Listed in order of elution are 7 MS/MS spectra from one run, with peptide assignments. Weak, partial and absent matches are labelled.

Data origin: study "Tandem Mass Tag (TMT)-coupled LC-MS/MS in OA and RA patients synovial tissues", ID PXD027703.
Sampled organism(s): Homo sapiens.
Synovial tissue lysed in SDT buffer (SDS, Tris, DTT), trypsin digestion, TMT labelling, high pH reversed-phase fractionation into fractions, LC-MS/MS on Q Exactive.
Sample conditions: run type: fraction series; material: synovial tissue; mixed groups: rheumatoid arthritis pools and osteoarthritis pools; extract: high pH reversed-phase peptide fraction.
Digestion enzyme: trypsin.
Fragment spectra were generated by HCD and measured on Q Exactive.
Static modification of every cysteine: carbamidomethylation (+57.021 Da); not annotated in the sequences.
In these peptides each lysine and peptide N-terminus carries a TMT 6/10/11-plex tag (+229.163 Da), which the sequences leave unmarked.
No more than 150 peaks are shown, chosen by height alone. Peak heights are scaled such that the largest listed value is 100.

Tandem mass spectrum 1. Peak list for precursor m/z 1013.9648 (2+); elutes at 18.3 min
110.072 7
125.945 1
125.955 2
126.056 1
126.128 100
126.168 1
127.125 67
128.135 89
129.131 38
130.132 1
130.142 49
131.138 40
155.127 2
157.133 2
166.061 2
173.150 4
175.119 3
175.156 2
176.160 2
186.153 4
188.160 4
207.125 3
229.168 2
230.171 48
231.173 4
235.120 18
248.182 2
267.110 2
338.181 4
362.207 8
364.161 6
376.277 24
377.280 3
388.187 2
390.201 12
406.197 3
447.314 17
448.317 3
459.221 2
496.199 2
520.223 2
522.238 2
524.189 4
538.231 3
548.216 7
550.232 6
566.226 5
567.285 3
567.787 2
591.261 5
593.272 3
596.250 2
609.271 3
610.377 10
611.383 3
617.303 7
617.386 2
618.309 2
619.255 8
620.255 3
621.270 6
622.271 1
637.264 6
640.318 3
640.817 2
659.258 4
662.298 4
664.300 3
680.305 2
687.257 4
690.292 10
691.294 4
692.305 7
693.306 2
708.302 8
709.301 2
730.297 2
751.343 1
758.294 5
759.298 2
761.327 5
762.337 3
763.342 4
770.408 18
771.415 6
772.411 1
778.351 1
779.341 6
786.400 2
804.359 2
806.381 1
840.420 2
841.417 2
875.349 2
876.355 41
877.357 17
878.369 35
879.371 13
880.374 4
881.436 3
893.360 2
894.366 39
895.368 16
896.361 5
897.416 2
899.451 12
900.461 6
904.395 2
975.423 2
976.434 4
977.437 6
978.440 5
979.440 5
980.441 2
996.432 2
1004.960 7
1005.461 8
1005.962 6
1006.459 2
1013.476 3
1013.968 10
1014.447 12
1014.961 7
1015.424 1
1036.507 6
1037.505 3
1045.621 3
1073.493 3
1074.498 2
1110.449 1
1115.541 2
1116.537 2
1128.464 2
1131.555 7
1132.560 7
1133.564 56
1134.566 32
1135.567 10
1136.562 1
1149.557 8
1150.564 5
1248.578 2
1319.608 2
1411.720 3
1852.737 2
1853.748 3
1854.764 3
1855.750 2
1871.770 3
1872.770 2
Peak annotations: nothing assigned
Possible sequences: none found

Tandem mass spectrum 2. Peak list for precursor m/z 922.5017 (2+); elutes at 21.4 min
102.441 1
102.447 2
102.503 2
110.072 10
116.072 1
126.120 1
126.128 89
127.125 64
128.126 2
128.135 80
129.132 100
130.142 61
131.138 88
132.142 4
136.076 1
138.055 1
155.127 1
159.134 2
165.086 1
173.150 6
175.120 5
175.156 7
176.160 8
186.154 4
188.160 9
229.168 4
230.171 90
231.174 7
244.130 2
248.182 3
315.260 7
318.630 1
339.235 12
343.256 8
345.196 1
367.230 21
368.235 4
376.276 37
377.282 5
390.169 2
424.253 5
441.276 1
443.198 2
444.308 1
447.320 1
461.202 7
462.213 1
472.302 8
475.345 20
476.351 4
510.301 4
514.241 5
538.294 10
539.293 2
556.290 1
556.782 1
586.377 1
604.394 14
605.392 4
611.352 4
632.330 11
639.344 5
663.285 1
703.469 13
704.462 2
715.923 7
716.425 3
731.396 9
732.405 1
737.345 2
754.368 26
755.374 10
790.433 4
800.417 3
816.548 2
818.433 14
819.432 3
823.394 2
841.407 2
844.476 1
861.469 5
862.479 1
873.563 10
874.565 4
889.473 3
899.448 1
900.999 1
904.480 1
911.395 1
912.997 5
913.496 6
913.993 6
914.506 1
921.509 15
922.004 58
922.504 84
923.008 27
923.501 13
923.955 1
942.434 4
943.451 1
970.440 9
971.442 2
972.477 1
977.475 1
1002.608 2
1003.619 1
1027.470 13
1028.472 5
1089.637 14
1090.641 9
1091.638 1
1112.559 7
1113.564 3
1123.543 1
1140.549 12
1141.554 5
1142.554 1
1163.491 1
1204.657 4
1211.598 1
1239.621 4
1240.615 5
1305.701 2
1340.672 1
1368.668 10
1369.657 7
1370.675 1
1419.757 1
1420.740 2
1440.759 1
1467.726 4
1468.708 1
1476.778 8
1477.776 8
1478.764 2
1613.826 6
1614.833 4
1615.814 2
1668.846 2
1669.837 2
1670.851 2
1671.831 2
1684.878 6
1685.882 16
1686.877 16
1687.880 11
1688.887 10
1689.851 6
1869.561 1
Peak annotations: 110.072 = Imm-H; 126.120 = tag reporter; 126.128 = tag reporter; 127.125 = tag reporter; 128.126 = tag reporter; 128.135 = tag reporter; 129.132 = tag reporter; 130.142 = tag reporter; 131.138 = tag reporter; 132.142 = tag reporter M+1; 230.171 = whole tag; 231.174 = whole tag M+1; 339.235 = a1; 367.230 = b1; 368.235 = b1 M+1; 376.276 = y1; 377.282 = y1 M+1; 424.253 = b2; 475.345 = y2; 476.351 = y2 M+1; 510.301 = a3; 514.241 = b8(2+); 538.294 = b3; 539.293 = b3 M+1; 586.377 = y3-H2O; 604.394 = y3; 605.392 = y3 M+1; 611.352 = a4; 639.344 = b4; 703.469 = y4; 737.345 = b5-NH3; 754.368 = b5; 755.374 = b5 M+1; 816.548 = y5; 823.394 = b6-H2O; 841.407 = b6; 873.563 = y6; 874.565 = y6 M+1; 912.997 = parent-H2O(2+); 913.496 = parent-NH3(2+); 913.993 = parent-NH3(2+) M+1; 922.004 = parent(2+); 922.504 = parent(2+) M+1; 923.008 = parent(2+) M+2; 970.440 = b7; 971.442 = b7 M+1; 1002.608 = y7; 1003.619 = y7 M+1; 1027.470 = b8; 1028.472 = b8 M+1; 1089.637 = y8; 1090.641 = y8 M+1; 1091.638 = y8 M+2; 1112.559 = a9; 1113.564 = a9 M+1; 1123.543 = b9-NH3; 1140.549 = b9; 1141.554 = b9 M+1; 1142.554 = b9 M+2; 1204.657 = y9; 1239.621 = b10; 1240.615 = b10 M+1; 1305.701 = y10; 1340.672 = a11; 1368.668 = b11; 1419.757 = y11; 1467.726 = b12; 1476.778 = y12; 1477.776 = y12 M+1
Possible sequences:
- HGNTDSEGIVEVK with an M+1 precursor - 0.99

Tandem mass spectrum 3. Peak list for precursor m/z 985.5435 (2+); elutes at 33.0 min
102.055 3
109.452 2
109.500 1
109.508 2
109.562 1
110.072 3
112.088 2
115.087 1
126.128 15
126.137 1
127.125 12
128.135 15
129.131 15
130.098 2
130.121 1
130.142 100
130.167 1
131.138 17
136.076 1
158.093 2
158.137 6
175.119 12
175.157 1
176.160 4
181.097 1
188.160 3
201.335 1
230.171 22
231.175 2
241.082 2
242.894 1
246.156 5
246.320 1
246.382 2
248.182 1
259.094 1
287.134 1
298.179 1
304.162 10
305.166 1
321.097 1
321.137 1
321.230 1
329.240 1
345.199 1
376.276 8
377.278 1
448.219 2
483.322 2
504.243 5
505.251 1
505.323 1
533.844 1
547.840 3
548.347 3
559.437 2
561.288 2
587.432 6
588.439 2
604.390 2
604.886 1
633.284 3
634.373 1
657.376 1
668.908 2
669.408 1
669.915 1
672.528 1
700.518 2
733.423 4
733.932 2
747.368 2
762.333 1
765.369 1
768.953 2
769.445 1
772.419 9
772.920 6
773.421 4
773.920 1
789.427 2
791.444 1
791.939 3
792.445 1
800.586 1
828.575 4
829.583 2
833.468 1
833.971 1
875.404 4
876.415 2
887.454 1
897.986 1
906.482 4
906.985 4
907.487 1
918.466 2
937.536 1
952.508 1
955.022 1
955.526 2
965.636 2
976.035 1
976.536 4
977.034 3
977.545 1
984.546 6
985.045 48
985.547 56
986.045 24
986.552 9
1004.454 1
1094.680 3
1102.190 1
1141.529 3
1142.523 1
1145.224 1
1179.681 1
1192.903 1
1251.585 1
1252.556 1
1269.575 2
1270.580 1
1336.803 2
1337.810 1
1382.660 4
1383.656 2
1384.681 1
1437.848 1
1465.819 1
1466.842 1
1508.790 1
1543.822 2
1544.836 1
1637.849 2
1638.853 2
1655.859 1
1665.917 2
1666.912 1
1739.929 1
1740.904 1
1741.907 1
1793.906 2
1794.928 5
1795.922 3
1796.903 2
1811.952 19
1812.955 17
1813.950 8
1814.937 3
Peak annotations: 102.055 = Imm-E; 110.072 = Imm-H; 112.088 = Imm-R-NH3; 126.128 = tag reporter; 127.125 = tag reporter; 128.135 = tag reporter; 129.131 = tag reporter; 130.142 = tag reporter; 131.138 = tag reporter; 158.093 = y1-NH3; 175.119 = y1; 230.171 = whole tag; 231.175 = whole tag M+1; 287.134 = y2-NH3; 304.162 = y2; 305.166 = y2 M+1; 504.243 = y4; 505.251 = y4 M+1; 559.437 = a1; 587.432 = b1; 588.439 = b1 M+1; 604.390 = b6(2+); 633.284 = y5; 668.908 = b7(2+); 669.408 = b7(2+) M+1; 669.915 = b7(2+) M+2; 672.528 = a2; 700.518 = b2; 733.423 = b8(2+); 762.333 = y6; 768.953 = b9(2+); 800.586 = a3; 828.575 = b3; 829.583 = b3 M+1; 833.468 = b10(2+); 833.971 = b10(2+) M+1; 875.404 = y7; 876.415 = y7 M+1; 897.986 = b11(2+); 965.636 = b4; 976.035 = parent-H2O(2+); 976.536 = parent-NH3(2+); 977.034 = parent-NH3(2+) M+1; 985.045 = parent(2+); 985.547 = parent(2+) M+1; 986.045 = parent(2+) M+2; 986.552 = parent(2+) M+3; 1004.454 = y8; 1094.680 = b5; 1141.529 = y9; 1142.523 = y9 M+1; 1251.585 = y10-H2O; 1252.556 = y10-NH3; 1269.575 = y10; 1270.580 = y10 M+1; 1336.803 = b7; 1337.810 = b7 M+1; 1382.660 = y11; 1383.656 = y11 M+1; 1437.848 = a8; 1465.819 = b8; 1665.917 = b10; 1666.912 = b10 M+1
Possible sequences:
- KLQHELEEAEER with an M+1 precursor - 0.99

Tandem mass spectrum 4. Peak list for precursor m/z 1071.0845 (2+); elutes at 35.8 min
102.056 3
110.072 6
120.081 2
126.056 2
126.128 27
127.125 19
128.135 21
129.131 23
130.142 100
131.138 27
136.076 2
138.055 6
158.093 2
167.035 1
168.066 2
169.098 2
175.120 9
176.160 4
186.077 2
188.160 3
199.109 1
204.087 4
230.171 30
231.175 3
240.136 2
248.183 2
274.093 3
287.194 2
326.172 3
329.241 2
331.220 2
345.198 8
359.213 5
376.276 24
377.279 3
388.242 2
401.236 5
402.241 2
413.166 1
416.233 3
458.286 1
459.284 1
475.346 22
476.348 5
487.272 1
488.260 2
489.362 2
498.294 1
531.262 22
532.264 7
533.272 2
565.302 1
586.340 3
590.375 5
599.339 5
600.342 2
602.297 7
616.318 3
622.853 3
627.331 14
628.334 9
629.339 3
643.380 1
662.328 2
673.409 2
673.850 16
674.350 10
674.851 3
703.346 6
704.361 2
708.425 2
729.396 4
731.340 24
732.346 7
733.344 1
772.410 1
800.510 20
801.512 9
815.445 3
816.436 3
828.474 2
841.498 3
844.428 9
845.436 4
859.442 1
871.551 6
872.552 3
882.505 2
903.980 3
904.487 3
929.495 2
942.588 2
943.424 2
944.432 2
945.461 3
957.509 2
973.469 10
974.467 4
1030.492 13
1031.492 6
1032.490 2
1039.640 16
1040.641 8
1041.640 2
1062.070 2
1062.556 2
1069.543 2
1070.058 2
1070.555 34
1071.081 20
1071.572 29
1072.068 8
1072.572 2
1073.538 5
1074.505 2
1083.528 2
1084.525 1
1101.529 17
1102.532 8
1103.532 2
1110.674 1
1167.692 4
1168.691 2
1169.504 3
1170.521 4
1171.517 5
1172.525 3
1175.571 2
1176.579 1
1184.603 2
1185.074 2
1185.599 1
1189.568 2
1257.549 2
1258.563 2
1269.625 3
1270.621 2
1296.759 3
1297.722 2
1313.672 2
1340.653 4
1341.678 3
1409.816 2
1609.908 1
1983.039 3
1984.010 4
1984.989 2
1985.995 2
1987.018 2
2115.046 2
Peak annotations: 102.056 = Imm-E; 126.128 = tag reporter; 127.125 = tag reporter; 128.135 = tag reporter; 129.131 = tag reporter; 130.142 = tag reporter; 131.138 = tag reporter; 169.098 = int. AP; 230.171 = whole tag; 231.175 = whole tag M+1; 240.136 = int. APA; 326.172 = int. PLD; 345.198 = b1; 376.276 = y1; 377.279 = y1 M+1; 388.242 = a2; 416.233 = b2; 475.346 = y2; 476.348 = y2 M+1; 531.262 = b3; 532.264 = b3 M+1; 533.272 = b3 M+2; 565.302 = int. PAAPLD; 590.375 = y3; 602.297 = b4; 703.346 = a5; 731.340 = b5; 732.346 = b5 M+1; 733.344 = b5 M+2; 800.510 = y5; 801.512 = y5 M+1; 816.436 = a6; 844.428 = b6; 845.436 = b6 M+1; 871.551 = y6; 872.552 = y6 M+1; 942.588 = y7; 973.469 = b7; 974.467 = b7 M+1; 1030.492 = b8; 1031.492 = b8 M+1; 1032.490 = b8 M+2; 1039.640 = y8; 1040.641 = y8 M+1; 1041.640 = y8 M+2; 1062.070 = parent-NH3(2+); 1073.538 = a9; 1083.528 = b9-H2O; 1084.525 = b9-H2O M+1; 1101.529 = b9; 1102.532 = b9 M+1; 1103.532 = b9 M+2; 1110.674 = y9; 1167.692 = y10; 1168.691 = y10 M+1; 1269.625 = b11; 1270.621 = b11 M+1; 1296.759 = y11; 1340.653 = b12; 1409.816 = y12; 1609.908 = y14
Possible sequences:
- DADAEIEGAPAAPLDVK with an M+1 precursor - 0.99

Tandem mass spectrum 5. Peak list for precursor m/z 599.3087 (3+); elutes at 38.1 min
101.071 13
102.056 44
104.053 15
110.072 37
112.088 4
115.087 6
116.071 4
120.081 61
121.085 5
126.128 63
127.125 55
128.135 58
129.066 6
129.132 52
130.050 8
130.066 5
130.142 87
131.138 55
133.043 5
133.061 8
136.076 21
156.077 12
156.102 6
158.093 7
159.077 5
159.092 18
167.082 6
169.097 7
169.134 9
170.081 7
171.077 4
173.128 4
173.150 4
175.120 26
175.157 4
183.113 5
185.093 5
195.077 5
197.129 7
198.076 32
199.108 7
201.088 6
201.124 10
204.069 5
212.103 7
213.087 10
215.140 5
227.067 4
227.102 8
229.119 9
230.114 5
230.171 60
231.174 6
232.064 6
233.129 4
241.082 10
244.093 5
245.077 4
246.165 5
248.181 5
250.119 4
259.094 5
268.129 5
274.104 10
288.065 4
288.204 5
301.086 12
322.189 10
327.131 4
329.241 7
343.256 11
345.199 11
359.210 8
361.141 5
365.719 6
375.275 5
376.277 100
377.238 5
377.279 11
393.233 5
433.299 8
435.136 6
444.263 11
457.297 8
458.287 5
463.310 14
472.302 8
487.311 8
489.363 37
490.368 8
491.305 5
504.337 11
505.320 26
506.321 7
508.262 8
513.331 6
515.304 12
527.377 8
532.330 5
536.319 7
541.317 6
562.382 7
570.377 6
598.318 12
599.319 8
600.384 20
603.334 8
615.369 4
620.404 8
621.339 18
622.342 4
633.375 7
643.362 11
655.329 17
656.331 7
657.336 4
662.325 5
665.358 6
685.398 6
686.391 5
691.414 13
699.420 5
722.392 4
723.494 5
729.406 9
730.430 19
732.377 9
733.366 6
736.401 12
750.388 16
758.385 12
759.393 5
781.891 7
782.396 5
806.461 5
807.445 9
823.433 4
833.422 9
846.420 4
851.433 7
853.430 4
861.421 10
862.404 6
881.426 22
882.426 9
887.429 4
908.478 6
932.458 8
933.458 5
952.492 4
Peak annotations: 101.071 = Imm-Q; 102.056 = Imm-E; 112.088 = Imm-R-NH3; 120.081 = Imm-F; 121.085 = Imm-F M+1; 126.128 = tag reporter; 127.125 = tag reporter; 128.135 = tag reporter; 129.132 = tag reporter; 130.142 = tag reporter; 131.138 = tag reporter; 158.093 = y1-NH3; 175.120 = y1; 230.171 = whole tag; 231.174 = whole tag M+1; 288.204 = y2; 329.241 = b1; 444.263 = b2; 487.311 = a3; 515.304 = b3; 536.319 = y4; 615.369 = a4; 643.362 = b4; 665.358 = y5; 736.401 = y6; 758.385 = b5; 759.393 = b5 M+1; 807.445 = y7; 887.429 = b6; 908.478 = y8
Possible sequences:
- VDAQDETAAEFTLR with an M+1 precursor - 0.99

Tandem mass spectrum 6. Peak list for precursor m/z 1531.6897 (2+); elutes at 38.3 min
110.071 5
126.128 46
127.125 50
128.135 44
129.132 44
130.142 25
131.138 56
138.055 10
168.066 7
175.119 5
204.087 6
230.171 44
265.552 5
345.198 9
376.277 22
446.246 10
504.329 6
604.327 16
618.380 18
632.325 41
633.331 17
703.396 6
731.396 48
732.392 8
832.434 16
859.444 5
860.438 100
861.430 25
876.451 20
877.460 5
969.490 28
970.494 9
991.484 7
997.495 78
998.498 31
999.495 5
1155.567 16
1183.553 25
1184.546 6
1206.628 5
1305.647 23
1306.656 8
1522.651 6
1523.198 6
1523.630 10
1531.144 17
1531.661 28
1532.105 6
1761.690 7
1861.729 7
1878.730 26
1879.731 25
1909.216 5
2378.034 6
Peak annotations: 110.071 = Imm-H; 126.128 = tag reporter; 127.125 = tag reporter; 128.135 = tag reporter; 129.132 = tag reporter; 130.142 = tag reporter; 131.138 = tag reporter; 230.171 = whole tag; 345.198 = b1; 376.277 = y1; 446.246 = b2; 504.329 = y2; 604.327 = a3; 618.380 = y3; 632.325 = b3; 633.331 = b3 M+1; 703.396 = a4; 731.396 = b4; 859.444 = y5-NH3; 860.438 = b5; 876.451 = y5; 877.460 = y5 M+1; 991.484 = y6; 997.495 = b6; 998.498 = b6 M+1; 999.495 = b6 M+2; 1183.553 = b7; 1184.546 = b7 M+1; 1522.651 = parent-NH3(2+); 1523.630 = y10; 1861.729 = y13-NH3
Possible sequences:
- DTWVEHWPEEDECQDEENQK with an M+1 precursor - 0.99

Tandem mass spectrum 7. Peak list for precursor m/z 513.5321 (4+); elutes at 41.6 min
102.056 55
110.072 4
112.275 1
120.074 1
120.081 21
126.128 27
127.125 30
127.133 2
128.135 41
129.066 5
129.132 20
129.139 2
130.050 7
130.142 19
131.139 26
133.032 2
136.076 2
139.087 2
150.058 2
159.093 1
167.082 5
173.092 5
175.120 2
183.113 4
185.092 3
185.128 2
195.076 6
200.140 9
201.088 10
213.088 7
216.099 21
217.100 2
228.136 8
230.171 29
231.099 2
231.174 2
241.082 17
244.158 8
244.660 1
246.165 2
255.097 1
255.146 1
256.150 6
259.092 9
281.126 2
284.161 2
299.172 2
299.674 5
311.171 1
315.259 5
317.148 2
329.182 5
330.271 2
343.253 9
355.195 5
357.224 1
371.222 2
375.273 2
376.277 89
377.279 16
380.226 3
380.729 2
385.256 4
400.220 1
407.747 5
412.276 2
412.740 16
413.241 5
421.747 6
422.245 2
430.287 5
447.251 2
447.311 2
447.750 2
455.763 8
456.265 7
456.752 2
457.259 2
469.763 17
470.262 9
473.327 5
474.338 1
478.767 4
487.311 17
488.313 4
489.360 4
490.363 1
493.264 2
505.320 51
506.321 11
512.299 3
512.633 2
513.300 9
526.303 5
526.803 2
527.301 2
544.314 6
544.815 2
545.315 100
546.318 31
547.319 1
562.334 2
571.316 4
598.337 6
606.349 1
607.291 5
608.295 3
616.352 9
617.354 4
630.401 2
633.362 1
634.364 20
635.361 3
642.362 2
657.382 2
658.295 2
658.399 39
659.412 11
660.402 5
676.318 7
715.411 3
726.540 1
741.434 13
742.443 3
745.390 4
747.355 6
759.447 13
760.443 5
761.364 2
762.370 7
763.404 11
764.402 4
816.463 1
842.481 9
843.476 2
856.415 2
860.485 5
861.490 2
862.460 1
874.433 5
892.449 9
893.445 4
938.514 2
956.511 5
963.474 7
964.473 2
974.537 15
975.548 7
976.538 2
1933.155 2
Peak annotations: 102.056 = Imm-E; 126.128 = tag reporter; 127.125 = tag reporter; 127.133 = tag reporter; 128.135 = tag reporter; 129.132 = tag reporter; 129.139 = tag reporter; 130.142 = tag reporter; 131.139 = tag reporter; 173.092 = int. AE-CO; 185.128 = int. LA; 200.140 = int. NL-CO; 201.088 = int. AE; 216.099 = int. TN; 217.100 = int. TN M+1; 228.136 = int. NL; 230.171 = whole tag; 231.099 = int. EE-CO; 231.174 = whole tag M+1; 241.082 = int. EE-H2O; 244.158 = y2-H2O(2+); 244.660 = y2-H2O(2+) M+1; 259.092 = int. EE; 299.172 = int. NLA; 311.171 = int. TNL-H2O; 315.259 = a1; 317.148 = int. TTN; 329.182 = int. TNL; 343.253 = b1; 376.277 = y1; 377.279 = y1 M+1; 400.220 = int. TNLA; 412.276 = b2-H2O; 430.287 = b2; 487.311 = y2-H2O; 488.313 = y2-H2O M+1; 505.320 = y2; 506.321 = y2 M+1; 545.315 = b3; 546.318 = b3 M+1; 547.319 = b3 M+2; 616.352 = y3-H2O; 617.354 = y3-H2O M+1; 630.401 = a4; 634.364 = y3; 635.361 = y3 M+1; 658.399 = b4; 741.434 = b5-H2O; 742.443 = b5-H2O M+1; 745.390 = y4-H2O; 759.447 = b5; 763.404 = y4; 764.402 = y4 M+1; 842.481 = b6-H2O; 874.433 = y5-H2O; 892.449 = y5; 893.445 = y5 M+1; 974.537 = b7; 975.548 = b7 M+1
Possible sequences:
- ISDLTTNLAEEEEK with an M+1 precursor - 0.99